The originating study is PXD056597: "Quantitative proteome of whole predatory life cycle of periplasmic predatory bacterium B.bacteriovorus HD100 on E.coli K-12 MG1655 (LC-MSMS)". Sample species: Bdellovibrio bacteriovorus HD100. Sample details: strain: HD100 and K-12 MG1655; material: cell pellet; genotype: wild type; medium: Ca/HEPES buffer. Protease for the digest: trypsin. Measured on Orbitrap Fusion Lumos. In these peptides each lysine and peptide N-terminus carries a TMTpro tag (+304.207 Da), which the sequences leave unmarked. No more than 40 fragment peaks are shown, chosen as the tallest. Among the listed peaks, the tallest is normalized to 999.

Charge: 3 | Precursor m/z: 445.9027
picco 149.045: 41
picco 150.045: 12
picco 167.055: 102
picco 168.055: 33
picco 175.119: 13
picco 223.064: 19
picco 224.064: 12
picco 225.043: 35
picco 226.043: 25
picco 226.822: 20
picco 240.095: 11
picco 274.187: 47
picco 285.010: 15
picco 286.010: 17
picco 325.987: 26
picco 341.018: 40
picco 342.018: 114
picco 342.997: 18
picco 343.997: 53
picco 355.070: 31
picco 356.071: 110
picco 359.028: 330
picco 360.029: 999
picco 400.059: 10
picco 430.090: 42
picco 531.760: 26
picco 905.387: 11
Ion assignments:
175.119	y1 +R
274.187	y2 +V
531.760	b6(2+)
Leading candidate: RQDENDVR (probable, 90%)
Modified residues: only the fixed ones | Formula: C47[13C]7H91N17[15N]2O20 | Calculated monoisotopic mass: 1334.6863 Da | Error: -0.0 ppm | Explained intensity: 4% | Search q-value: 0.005 | Protein match: Bifunctional purine biosynthesis protein PurH (purH, Q6MIZ2) | Taxon: Bdellovibrio bacteriovorus | Measured neutral mass: 1334.686 Da